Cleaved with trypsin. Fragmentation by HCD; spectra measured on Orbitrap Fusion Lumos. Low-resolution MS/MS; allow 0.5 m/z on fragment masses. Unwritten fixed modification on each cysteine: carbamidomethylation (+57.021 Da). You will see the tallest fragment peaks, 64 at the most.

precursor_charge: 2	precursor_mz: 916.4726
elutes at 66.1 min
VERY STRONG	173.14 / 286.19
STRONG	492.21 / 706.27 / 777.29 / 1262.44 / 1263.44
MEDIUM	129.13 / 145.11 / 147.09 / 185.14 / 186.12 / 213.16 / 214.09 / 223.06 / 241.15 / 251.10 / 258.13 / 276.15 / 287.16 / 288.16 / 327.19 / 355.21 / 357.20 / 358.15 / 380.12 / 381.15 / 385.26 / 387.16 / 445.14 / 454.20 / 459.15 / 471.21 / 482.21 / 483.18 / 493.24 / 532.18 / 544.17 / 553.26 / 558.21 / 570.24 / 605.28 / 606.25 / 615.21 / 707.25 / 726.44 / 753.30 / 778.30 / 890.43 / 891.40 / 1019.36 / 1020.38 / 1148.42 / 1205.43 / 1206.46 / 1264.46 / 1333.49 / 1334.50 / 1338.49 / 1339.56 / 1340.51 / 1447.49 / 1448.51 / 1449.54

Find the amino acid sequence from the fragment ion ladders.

With a charge of 2+, the precursor at m/z 916.4726 amounts to 1830.931 Da as a neutral molecule.

For the y series, read from the C-terminus and start from water plus a proton (19.018):
y1 147.09: +128.07 = K/Q
y2 276.15: +129.06 = E
y4 492.21: +216.06 = a gap (could be D + T, or E + S, in either order)
y5 605.28: +113.07 = L/I
y6 706.27: +100.99 = T
y7 777.29: +71.02 = A
y8 890.43: +113.14 = L/I
y9 1019.36: +128.93 = E
y10 1148.42: +129.06 = E
y11 1205.43: +57.01 = G
y12 1262.44: +57.01 = G
y13 1333.49: +71.05 = A
y14 1447.49: +114.00 = N
Last y ion to MH+: 384.45 = residues left unassigned

Stepping through the b ions from the N-terminus, beginning from a proton (1.007):
b2 173.14: +172.13 = a gap (could be A + T, or D + G, in either order)
b3 286.19: +113.05 = L/I
b4 385.26: +99.07 = V
b6 570.24: +184.98 = a gap (could be A + N, or G + K/Q, in either order)

Putting the steps together: {172.13}LVNAGGEELATL{216.06}E(K/Q). This is not a full sequence. I and L are not distinguished.

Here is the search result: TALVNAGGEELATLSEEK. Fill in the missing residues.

TA accounts for the 172.13 gap (calc. 172.085).
SE accounts for the 216.06 gap (calc. 216.075).
Peptide mass: 1830.921 Da (calculated).

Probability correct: 99%
What each peak is: {"147.09": "y(1)", "276.15": "y(2)", "492.21": "y(4)", "605.28": "y(5)", "706.27": "y(6)", "777.29": "y(7)", "890.43": "y(8)", "1019.36": "y(9)", "1148.42": "y(10)", "1205.43": "y(11)", "1262.44": "y(12)", "1333.49": "y(13)", "1447.49": "y(14)", "173.14": "b(2)", "286.19": "b(3)", "385.26": "b(4)", "570.24": "b(6)", "129.13": "y(1)-H2O", "387.16": "y(3)-H2O", "482.21": "b(5)-NH3", "553.26": "b(6)-NH3", "145.11": "a(2)", "258.13": "a(3)", "357.20": "a(4)", "471.21": "a(5)", "493.24": "y(4) isotope", "606.25": "y(5) isotope", "707.25": "y(6) isotope", "778.30": "y(7) isotope", "891.40": "y(8) isotope", "1020.38": "y(9) isotope", "1206.46": "y(11) isotope", "1263.44": "y(12) isotope", "1334.50": "y(13) isotope", "1448.51": "y(14) isotope"}